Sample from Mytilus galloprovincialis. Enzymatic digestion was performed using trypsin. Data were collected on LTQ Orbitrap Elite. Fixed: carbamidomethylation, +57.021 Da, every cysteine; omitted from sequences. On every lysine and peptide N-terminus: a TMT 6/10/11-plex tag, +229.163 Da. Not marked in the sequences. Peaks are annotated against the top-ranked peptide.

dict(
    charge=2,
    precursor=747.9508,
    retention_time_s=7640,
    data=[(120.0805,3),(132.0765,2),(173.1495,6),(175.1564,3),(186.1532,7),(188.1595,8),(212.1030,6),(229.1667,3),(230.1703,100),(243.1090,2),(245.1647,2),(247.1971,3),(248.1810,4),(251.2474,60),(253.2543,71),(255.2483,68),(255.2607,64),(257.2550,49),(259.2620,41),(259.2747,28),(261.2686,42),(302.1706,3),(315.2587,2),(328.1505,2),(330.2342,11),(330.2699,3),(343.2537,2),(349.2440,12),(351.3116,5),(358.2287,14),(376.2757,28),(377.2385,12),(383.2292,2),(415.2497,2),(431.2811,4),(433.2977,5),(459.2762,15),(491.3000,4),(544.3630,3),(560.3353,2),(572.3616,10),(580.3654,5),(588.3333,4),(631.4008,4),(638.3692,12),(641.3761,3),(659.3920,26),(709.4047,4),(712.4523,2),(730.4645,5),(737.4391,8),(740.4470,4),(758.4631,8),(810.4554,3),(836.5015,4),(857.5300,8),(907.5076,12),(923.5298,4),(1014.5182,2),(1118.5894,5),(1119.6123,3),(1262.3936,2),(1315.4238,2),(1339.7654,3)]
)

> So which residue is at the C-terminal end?
K (lysine).

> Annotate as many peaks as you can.
  376.28 y1 +K
  491.30 y2 +D
  638.37 y3 +F
  737.44 y4 +V
  836.50 y5 +V
  923.53 y6 +S
  358.23 b1 +Q
  459.28 b2 +T
  572.36 b3 +L
  659.39 b4 +S
  758.46 b5 +V
  857.53 b6 +V
  1119.61 b8 +FD
  560.34 y8-18(2+)
  641.38 b4-18
  740.45 b5-18
  330.23 a1
  431.28 a2
  544.36 a3
  631.40 a4
  730.46 a5
  302.17 TLS internal
  120.08 F immonium
  230.17 cleaved tag

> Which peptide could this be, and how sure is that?
QTLSVVFDK - 99%
Probably co-isolated: FPNPTEFGK (2+), giving y2 433.30, y3 580.37, b3 588.33, y4 709.40, y5 810.46, y6 907.51